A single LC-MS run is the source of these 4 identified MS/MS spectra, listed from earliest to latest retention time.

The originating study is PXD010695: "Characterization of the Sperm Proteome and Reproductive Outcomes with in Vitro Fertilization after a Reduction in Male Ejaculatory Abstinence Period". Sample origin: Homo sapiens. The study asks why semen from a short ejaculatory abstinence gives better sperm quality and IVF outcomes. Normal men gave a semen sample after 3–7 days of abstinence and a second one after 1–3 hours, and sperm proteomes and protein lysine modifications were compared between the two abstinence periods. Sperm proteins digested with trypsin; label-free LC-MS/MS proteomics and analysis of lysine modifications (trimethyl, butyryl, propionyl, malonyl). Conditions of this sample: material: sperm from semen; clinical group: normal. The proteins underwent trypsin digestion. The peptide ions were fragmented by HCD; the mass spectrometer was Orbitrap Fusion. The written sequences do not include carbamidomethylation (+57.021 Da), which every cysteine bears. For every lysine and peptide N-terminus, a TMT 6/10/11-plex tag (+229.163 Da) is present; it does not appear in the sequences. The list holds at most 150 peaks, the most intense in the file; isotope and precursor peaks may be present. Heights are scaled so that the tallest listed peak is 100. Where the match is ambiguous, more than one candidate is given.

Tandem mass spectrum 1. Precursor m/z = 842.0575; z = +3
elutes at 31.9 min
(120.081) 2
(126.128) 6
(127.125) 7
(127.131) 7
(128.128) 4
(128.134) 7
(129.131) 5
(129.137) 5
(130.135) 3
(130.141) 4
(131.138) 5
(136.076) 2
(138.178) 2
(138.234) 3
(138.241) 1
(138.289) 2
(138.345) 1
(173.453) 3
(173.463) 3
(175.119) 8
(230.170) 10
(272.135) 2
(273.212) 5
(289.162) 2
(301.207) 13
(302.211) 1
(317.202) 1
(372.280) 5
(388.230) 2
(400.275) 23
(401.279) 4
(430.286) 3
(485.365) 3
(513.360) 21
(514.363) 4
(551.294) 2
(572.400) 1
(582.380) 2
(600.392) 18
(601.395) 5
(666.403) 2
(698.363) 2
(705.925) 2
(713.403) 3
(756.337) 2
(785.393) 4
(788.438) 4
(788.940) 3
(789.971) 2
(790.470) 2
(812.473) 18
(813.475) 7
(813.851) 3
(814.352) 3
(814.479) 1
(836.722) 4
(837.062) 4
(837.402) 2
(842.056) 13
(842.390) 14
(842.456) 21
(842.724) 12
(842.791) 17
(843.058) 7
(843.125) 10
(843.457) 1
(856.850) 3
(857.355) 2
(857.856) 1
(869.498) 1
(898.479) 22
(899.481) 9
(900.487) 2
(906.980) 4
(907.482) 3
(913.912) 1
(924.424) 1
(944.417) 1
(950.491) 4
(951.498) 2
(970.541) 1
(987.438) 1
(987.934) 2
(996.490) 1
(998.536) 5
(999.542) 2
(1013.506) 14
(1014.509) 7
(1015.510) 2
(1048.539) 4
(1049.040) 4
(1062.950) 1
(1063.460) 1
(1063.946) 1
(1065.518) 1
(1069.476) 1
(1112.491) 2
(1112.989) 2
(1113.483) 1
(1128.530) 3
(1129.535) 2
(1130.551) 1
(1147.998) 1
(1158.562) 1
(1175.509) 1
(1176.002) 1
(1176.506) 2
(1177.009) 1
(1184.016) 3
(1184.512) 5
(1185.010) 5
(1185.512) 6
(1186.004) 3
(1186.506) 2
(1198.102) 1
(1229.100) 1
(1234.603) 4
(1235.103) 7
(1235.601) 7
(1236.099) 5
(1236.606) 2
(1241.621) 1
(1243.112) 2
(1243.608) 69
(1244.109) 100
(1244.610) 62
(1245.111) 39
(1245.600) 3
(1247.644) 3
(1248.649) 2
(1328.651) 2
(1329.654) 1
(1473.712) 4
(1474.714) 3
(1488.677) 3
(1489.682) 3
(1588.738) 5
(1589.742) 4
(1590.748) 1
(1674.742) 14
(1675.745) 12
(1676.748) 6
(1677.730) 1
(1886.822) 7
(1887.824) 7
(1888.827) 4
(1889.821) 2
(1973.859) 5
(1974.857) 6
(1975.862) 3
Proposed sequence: AVISPDGECSIDDLSFYVNR + a calcium ion in place of two protons (+37.947 Da) (site open)
Assignment confidence: 90%
Identified fragments: 120.081 is imm(F); 126.128 is reporter; 127.125 is reporter; 127.131 is reporter; 128.128 is reporter; 128.134 is reporter; 129.131 is reporter; 129.137 is reporter; 130.135 is reporter; 130.141 is reporter; 131.138 is reporter; 136.076 is imm(Y); 175.119 is y1; 230.170 is tag ion; 272.135 is y2-NH3; 273.212 is a1; 289.162 is y2; 301.207 is b1; 302.211 is b1 iso1; 372.280 is a2; 388.230 is y3; 400.275 is b2; 401.279 is b2 iso1; 485.365 is a3; 513.360 is b3; 514.363 is b3 iso1; 551.294 is y4; 572.400 is a4; 582.380 is b4-H2O; 600.392 is b4; 601.395 is b4 iso1; 698.363 is y5; 785.393 is y6; 812.473 is b6; 813.475 is b6 iso1; 814.479 is b6 iso2; 842.056 is precursor(3+); 842.390 is precursor(3+) iso1; 842.724 is precursor(3+) iso2; 843.058 is precursor(3+) iso3; 856.850 is y14(2+); 857.355 is y14(2+) iso1; 857.856 is y14(2+) iso2; 869.498 is b7; 898.479 is y7; 899.481 is y7 iso1; 900.487 is y7 iso2; 1013.506 is y8; 1014.509 is y8 iso1; 1015.510 is y8 iso2; 1062.950 is y18(2+); 1063.460 is y18(2+) iso1; 1112.491 is y19(2+); 1112.989 is y19(2+) iso1; 1113.483 is y19(2+) iso2; 1128.530 is y9; 1129.535 is y9 iso1; 1241.621 is y10; 1328.651 is y11; 1329.654 is y11 iso1; 1488.677 is y12; 1489.682 is y12 iso1; 1973.859 is b16; 1974.857 is b16 iso1; 1975.862 is b16 iso2

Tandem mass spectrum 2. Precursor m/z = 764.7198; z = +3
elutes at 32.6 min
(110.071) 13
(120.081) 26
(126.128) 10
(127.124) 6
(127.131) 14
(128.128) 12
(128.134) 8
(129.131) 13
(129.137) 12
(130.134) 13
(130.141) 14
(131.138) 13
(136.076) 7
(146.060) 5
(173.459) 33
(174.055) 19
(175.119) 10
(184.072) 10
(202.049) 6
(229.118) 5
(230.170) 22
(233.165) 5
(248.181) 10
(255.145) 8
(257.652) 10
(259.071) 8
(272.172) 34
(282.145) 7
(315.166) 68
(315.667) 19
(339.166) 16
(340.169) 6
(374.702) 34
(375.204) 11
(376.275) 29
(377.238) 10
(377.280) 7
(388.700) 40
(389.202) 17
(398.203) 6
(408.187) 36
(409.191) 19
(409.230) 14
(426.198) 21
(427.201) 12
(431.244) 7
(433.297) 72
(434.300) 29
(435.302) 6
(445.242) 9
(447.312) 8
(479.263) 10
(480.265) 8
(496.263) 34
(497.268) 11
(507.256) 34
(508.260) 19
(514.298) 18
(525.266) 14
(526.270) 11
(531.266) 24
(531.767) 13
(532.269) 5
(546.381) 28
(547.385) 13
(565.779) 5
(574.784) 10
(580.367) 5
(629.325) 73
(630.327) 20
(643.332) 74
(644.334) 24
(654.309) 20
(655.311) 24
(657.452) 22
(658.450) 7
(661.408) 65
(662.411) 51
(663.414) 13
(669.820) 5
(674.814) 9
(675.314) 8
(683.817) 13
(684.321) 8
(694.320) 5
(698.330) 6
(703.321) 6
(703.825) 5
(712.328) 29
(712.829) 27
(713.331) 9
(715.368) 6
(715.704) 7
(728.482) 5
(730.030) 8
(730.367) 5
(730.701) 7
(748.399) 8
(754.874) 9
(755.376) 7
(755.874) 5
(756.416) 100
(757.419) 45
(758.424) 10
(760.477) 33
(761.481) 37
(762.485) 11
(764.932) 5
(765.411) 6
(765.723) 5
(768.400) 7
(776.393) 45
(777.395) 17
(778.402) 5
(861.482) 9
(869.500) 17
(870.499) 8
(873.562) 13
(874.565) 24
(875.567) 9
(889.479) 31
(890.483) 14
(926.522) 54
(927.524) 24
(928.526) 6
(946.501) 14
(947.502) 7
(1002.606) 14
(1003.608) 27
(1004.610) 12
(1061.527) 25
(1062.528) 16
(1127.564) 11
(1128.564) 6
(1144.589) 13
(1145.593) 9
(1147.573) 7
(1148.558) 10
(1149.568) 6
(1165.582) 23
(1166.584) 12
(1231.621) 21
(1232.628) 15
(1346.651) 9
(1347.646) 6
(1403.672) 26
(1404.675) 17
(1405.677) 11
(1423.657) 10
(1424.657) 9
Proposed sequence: FHDFLGDSW[+31.9898]GILFSHPR
Assignment confidence: 90%
Identified fragments: 110.071 is imm(H); 120.081 is imm(F); 126.128 is reporter; 127.124 is reporter; 127.131 is reporter; 128.128 is reporter; 128.134 is reporter; 129.131 is reporter; 129.137 is reporter; 130.134 is reporter; 130.141 is reporter; 131.138 is reporter; 175.119 is y1; 230.170 is tag ion; 255.145 is y2-NH3; 257.652 is b2(2+); 272.172 is y2; 315.166 is b3(2+); 315.667 is b3(2+) iso1; 377.238 is b1; 388.700 is b4(2+); 389.202 is b4(2+) iso1; 409.230 is y3; 445.242 is b5(2+); 496.263 is y4; 497.268 is y4 iso1; 514.298 is b2; 531.266 is b7(2+); 531.767 is b7(2+) iso1; 532.269 is b7(2+) iso2; 565.779 is b8-H2O(2+); 574.784 is b8(2+); 629.325 is b3; 630.327 is b3 iso1; 643.332 is y5; 644.334 is y5 iso1; 674.814 is b9-H2O(2+); 675.314 is b9-H2O(2+) iso1; 683.817 is b9(2+); 684.321 is b9(2+) iso1; 703.321 is b10-H2O(2+); 703.825 is b10-H2O(2+) iso1; 712.328 is b10(2+); 712.829 is b10(2+) iso1; 713.331 is b10(2+) iso2; 748.399 is a4; 756.416 is y6; 757.419 is y6 iso1; 758.424 is y6 iso2; 776.393 is b4; 777.395 is b4 iso1; 778.402 is b4 iso2; 861.482 is a5; 869.500 is y7; 870.499 is y7 iso1; 889.479 is b5; 890.483 is b5 iso1; 926.522 is y8; 927.524 is y8 iso1; 928.526 is y8 iso2; 946.501 is b6; 947.502 is b6 iso1; 1061.527 is b7; 1062.528 is b7 iso1; 1127.564 is y9-NH3; 1128.564 is y9-NH3 iso1; 1144.589 is y9; 1145.593 is y9 iso1; 1148.558 is b8; 1149.568 is b8 iso1; 1231.621 is y10; 1232.628 is y10 iso1; 1346.651 is y11; 1347.646 is y11 iso1; 1403.672 is y12; 1404.675 is y12 iso1; 1405.677 is y12 iso2; 1423.657 is b10; 1424.657 is b10 iso1

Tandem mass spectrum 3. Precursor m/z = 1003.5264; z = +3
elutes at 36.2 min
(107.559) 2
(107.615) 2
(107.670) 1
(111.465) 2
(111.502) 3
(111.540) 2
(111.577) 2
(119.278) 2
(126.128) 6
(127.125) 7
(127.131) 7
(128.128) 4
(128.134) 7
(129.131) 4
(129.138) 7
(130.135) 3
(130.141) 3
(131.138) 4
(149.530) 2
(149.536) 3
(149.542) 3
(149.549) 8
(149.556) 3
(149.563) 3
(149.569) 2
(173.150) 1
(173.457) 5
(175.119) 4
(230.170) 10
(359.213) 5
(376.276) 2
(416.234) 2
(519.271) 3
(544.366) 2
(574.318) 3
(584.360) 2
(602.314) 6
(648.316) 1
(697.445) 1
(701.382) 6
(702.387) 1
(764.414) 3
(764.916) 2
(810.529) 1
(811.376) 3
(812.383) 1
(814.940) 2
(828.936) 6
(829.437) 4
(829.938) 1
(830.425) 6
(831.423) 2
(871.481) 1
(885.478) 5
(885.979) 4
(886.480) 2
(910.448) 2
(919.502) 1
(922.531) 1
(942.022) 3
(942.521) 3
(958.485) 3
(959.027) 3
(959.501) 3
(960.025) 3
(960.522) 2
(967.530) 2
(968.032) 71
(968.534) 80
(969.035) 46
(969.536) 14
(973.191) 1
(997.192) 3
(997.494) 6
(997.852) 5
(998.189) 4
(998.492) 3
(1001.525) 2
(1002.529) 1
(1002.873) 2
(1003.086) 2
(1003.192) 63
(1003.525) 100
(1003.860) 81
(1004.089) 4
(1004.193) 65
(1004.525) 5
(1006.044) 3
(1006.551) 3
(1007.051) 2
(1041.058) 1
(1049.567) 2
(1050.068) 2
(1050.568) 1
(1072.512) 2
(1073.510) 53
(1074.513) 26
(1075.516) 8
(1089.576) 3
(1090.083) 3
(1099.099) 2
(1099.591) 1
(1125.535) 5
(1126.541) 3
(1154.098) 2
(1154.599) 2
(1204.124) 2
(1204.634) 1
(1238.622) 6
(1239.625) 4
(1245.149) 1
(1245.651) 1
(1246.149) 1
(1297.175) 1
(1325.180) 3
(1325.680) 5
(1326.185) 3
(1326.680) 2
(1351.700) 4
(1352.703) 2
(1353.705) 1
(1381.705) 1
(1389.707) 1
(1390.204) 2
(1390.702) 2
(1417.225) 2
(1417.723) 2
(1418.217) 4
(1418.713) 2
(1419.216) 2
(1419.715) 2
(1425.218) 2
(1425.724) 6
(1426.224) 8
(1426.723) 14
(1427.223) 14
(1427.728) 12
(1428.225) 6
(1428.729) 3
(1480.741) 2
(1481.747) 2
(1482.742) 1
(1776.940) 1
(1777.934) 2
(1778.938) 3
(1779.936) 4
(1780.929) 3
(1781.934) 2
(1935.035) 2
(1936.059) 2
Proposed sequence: EGWVEQDPKEILQSVYECIAR as its M+1 isotope
Assignment confidence: 99%
Identified fragments: 126.128 is reporter; 127.125 is reporter; 127.131 is reporter; 128.128 is reporter; 128.134 is reporter; 129.131 is reporter; 129.138 is reporter; 130.135 is reporter; 130.141 is reporter; 131.138 is reporter; 175.119 is y1; 230.170 is tag ion; 359.213 is b1; 416.234 is b2; 519.271 is y4; 574.318 is a3; 584.360 is int. PKE; 602.314 is b3; 648.316 is y5; 697.445 is int. PKEI; 701.382 is b4; 702.387 is b4 iso1; 764.414 is b9(2+); 764.916 is b9(2+) iso1; 810.529 is int. PKEIL; 811.376 is y6; 812.383 is y6 iso1; 828.936 is b10(2+); 829.437 is b10(2+) iso1; 829.938 is b10(2+) iso2; 830.425 is b5; 831.423 is b5 iso1; 885.478 is b11(2+); 885.979 is b11(2+) iso1; 886.480 is b11(2+) iso2; 910.448 is y7; 919.502 is y13(2+); 942.022 is b12(2+); 942.521 is b12(2+) iso1; 958.485 is b6; 959.027 is y14-H2O(2+); 968.032 is y14(2+); 968.534 is y14(2+) iso1; 969.035 is y14(2+) iso2; 969.536 is y14(2+) iso3; 997.192 is precursor-H2O(3+); 1003.192 is precursor(3+); 1003.525 is precursor(3+) iso1; 1003.860 is precursor(3+) iso2; 1004.193 is precursor(3+) iso3; 1006.044 is b13(2+); 1006.551 is b13(2+) iso1; 1007.051 is b13(2+) iso2; 1041.058 is b14-NH3(2+); 1049.567 is b14(2+); 1050.068 is b14(2+) iso1; 1050.568 is b14(2+) iso2; 1073.510 is b7; 1074.513 is b7 iso1; 1075.516 is b7 iso2; 1089.576 is y16(2+); 1090.083 is y16(2+) iso1; 1099.099 is b15(2+); 1099.591 is b15(2+) iso1; 1125.535 is y9; 1126.541 is y9 iso1; 1154.098 is y17(2+); 1154.599 is y17(2+) iso1; 1238.622 is y10; 1239.625 is y10 iso1; 1245.149 is b17(2+); 1245.651 is b17(2+) iso1; 1246.149 is b17(2+) iso2; 1351.700 is y11; 1352.703 is y11 iso1; 1353.705 is y11 iso2; 1381.705 is b19(2+); 1480.741 is y12; 1481.747 is y12 iso1; 1482.742 is y12 iso2

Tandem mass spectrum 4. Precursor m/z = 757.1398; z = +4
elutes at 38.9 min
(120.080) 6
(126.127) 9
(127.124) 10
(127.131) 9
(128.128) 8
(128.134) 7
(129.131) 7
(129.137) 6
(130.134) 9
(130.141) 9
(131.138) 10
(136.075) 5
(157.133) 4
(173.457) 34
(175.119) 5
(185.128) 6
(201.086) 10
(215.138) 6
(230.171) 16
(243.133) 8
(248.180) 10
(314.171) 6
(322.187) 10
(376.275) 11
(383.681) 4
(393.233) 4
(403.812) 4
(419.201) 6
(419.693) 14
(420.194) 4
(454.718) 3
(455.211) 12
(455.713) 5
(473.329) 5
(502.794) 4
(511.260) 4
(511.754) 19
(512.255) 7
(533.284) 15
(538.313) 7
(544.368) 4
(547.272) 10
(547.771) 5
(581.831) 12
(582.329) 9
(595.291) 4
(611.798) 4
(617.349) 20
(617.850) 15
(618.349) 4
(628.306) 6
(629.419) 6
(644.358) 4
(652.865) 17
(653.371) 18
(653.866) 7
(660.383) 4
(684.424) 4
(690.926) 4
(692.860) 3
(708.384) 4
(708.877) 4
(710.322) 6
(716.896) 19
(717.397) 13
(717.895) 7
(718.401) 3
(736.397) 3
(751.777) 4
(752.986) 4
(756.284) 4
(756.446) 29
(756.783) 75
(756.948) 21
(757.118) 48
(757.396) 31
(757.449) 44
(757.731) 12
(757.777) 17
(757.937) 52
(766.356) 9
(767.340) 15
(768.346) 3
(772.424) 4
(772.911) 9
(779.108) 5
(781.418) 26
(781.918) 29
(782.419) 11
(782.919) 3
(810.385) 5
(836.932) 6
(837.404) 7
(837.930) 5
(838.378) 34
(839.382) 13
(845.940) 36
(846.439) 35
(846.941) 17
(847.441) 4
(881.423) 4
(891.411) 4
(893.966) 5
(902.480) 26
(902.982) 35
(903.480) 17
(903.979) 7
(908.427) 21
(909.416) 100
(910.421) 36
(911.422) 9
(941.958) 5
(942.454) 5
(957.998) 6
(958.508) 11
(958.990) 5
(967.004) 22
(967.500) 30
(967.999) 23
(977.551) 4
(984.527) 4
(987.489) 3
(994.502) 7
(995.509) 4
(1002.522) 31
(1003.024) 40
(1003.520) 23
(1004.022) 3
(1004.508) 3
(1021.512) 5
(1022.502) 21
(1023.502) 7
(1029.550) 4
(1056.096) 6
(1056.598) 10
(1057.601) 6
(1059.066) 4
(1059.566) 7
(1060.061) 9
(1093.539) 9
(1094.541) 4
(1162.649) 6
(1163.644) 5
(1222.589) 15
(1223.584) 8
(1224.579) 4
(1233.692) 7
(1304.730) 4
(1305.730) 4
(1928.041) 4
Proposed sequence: YSN[+0.9840]DGAALAELEEQAASANKPNFR
Assignment confidence: 98%
Identified fragments: 120.080 is imm(F); 126.127 is reporter; 127.124 is reporter; 127.131 is reporter; 128.128 is reporter; 128.134 is reporter; 129.131 is reporter; 129.137 is reporter; 130.134 is reporter; 130.141 is reporter; 131.138 is reporter; 136.075 is imm(Y); 157.133 is int. AL-CO; 175.119 is y1; 185.128 is int. AL; 201.086 is int. AE; 215.138 is int. EL-CO; 230.171 is tag ion; 243.133 is int. EL; 314.171 is int. LAE; 322.187 is y2; 393.233 is b1; 419.201 is y3-NH3; 502.794 is y6(2+); 533.284 is y4; 538.313 is y7(2+); 581.831 is y8(2+); 582.329 is y8(2+) iso1; 595.291 is b3; 617.349 is y9(2+); 617.850 is y9(2+) iso1; 618.349 is y9(2+) iso2; 644.358 is y10-NH3(2+); 652.865 is y10(2+); 653.371 is y10(2+) iso1; 708.384 is y11-NH3(2+); 710.322 is b4; 716.896 is y11(2+); 717.397 is y11(2+) iso1; 717.895 is y11(2+) iso2; 718.401 is y11(2+) iso3; 767.340 is b5; 768.346 is b5 iso1; 772.911 is y12-NH3(2+); 781.418 is y12(2+); 781.918 is y12(2+) iso1; 782.419 is y12(2+) iso2; 782.919 is y12(2+) iso3; 810.385 is a6; 836.932 is y13-H2O(2+); 838.378 is b6; 839.382 is b6 iso1; 845.940 is y13(2+); 846.439 is y13(2+) iso1; 846.941 is y13(2+) iso2; 847.441 is y13(2+) iso3; 881.423 is a7; 891.411 is b7-H2O; 893.966 is y14-NH3(2+); 902.480 is y14(2+); 902.982 is y14(2+) iso1; 903.480 is y14(2+) iso2; 903.979 is y14(2+) iso3; 909.416 is b7; 910.421 is b7 iso1; 911.422 is b7 iso2; 957.998 is y15-H2O(2+); 967.004 is y15(2+); 967.500 is y15(2+) iso1; 967.999 is y15(2+) iso2; 994.502 is a8; 995.509 is a8 iso1; 1002.522 is y16(2+); 1003.024 is y16(2+) iso1; 1003.520 is y16(2+) iso2; 1004.022 is y16(2+) iso3; 1022.502 is b8; 1023.502 is b8 iso1; 1059.066 is y17(2+); 1059.566 is y17(2+) iso1; 1060.061 is y17(2+) iso2; 1093.539 is b9; 1094.541 is b9 iso1; 1162.649 is y8; 1163.644 is y8 iso1; 1222.589 is b10; 1223.584 is b10 iso1; 1224.579 is b10 iso2; 1233.692 is y9; 1304.730 is y10; 1305.730 is y10 iso1